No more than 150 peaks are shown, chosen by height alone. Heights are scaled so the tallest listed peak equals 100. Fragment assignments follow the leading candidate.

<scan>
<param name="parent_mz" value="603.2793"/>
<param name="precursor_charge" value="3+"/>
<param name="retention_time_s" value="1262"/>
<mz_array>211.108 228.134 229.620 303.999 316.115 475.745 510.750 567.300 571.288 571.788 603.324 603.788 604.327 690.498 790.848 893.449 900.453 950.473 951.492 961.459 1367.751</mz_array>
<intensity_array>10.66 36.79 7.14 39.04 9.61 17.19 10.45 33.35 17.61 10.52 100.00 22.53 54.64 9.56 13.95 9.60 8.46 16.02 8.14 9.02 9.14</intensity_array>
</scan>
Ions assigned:
567.300	y5
893.449	y8
950.473	y9
475.745	y9++
790.848	y15++
228.134	b2
211.108	b2-NH3
316.115	int AED
Ranking:
1) VQAEDEADGPQTPHASR - 0.90
Error: +1.5 ppm | Share of listed intensity explained: 32% | Bond coverage: 4 of 16 | Order not shown by the fragments: V1-Q2, A3-D8, P10-T12, P13-R17

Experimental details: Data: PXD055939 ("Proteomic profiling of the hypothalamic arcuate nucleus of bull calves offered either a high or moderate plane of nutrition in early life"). The specimen is from Bos taurus. Sample conditions: material: hypothalamic arcuate nucleus. The protease here was trypsin. Tandem mass spectra were obtained on Q Exactive HF by means of HCD fragmentation.